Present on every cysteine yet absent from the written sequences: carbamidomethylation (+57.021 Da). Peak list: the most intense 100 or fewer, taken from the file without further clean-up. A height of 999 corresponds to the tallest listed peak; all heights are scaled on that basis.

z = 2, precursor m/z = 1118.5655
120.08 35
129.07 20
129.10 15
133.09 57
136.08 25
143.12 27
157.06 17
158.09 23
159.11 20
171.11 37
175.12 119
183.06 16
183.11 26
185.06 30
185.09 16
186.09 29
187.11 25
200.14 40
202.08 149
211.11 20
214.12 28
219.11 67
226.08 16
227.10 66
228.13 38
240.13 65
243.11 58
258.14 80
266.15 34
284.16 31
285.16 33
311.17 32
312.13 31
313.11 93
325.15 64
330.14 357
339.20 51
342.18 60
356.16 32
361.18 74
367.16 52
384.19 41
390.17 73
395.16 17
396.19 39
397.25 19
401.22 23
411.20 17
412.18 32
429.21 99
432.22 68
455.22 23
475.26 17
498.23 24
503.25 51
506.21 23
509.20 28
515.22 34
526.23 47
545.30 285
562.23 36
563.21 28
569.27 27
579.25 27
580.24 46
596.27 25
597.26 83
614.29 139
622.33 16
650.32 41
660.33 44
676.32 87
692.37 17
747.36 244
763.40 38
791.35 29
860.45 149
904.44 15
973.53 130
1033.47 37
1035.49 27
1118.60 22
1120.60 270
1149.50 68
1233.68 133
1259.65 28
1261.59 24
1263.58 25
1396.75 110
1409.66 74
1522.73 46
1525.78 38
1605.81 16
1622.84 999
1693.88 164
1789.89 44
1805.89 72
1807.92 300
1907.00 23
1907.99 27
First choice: SNQVNAPEYIFLISDLAGER - 99%
Mods: none | Elemental formula: C99H154N26O33 | Mass error: -0.3 ppm | Share of listed intensity explained: 72% | Backbone bonds with an ion: 17 of 19 | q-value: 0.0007 | Order not shown by the fragments: S1-N2, G18-E19
Assigned peaks: 175.12 [y_1] | 361.18 [y_3] | 432.22 [y_4] | 545.30 [y_5] | 660.33 [y_6] | 747.36 [y_7] | 860.45 [y_8] | 973.53 [y_9] | 1120.60 [y_10] | 1233.68 [y_11] | 1396.75 [y_12] | 1525.78 [y_13] | 763.40 [y_13^2+] | 1622.84 [y_14] | 1693.88 [y_15] | 1807.92 [y_16] | 1907.00 [y_17] | 202.08 [b_2] | 330.14 [b_3] | 429.21 [b_4] | 614.29 [b_6] | 158.09 [y_1-17] | 1605.81 [y_14-17] | 185.06 [b_2-17] | 312.13 [b_3-18] | 313.11 [b_3-17] | 411.20 [b_4-18] | 412.18 [b_4-17] | 526.23 [b_5-17] | 596.27 [b_6-18] | 597.26 [b_6-17] | 129.07 [internal-AG] | 186.09 [internal-NA] | 200.14 [internal-QV-28] | 214.12 [internal-VN] | 227.10 [internal-PE] | 228.13 [internal-QV] | 243.11 [internal-NQ] | 285.16 [internal-VNA] | 342.18 [internal-NQV] | 390.17 [internal-PEY] | 503.25 [internal-PEYI] | 650.32 [internal-PEYIF] | 120.08 [imm F] | 136.08 [imm Y] | 1907.99 [y_17 M+1]

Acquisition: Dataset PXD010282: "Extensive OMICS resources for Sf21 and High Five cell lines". The study's record names Spodoptera frugiperda and Trichoplusia ni. The sample: strain: Sf21; material: cells; extract: tryptic peptides, high pH reversed-phase prefractionated; method: MaxQuant Andromeda peak list, HCD FTMS. Protease for the digest: trypsin. The software merged each recognised isotope cluster into one peak at charge 1.